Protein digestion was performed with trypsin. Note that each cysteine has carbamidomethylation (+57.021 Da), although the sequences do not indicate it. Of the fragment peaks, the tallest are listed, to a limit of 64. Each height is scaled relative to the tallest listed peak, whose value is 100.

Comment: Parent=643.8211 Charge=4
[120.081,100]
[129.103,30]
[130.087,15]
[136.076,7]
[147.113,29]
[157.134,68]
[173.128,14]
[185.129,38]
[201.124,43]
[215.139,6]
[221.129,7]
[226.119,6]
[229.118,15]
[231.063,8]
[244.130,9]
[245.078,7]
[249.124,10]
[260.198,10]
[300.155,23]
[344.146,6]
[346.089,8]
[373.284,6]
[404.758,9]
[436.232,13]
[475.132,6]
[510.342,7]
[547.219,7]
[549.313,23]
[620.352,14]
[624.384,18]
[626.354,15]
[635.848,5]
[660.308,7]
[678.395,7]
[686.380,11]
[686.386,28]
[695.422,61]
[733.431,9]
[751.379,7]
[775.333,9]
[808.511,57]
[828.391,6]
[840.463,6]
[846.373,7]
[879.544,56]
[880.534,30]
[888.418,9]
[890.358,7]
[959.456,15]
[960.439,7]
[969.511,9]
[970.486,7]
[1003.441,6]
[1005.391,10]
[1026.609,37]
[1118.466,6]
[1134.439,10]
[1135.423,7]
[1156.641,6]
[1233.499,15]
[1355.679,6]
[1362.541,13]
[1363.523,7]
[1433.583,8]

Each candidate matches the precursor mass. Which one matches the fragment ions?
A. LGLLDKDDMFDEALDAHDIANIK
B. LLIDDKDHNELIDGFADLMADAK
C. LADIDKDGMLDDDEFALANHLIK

Answer: C, LADIDKDGMLDDDEFALANHLIK.

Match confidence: high
Peak annotations:
120.081 imm. F
129.103 y1-H2O
130.087 y1-NH3
147.113 y1
157.134 a2
185.129 b2
201.124 internal-DI-CO
229.118 internal-DI
231.063 internal-DD
244.130 internal-DK
245.078 internal-DE
260.198 y2
300.155 b3
344.146 internal-DID
346.089 internal-DDD
373.284 y3
404.758 y7++
436.232 internal-LANH
475.132 internal-DDDE
510.342 y4
624.384 y5
635.848 y11++
678.395 y6-NH3
695.422 y6
808.511 y7
879.544 y8
959.456 b9
1026.609 y9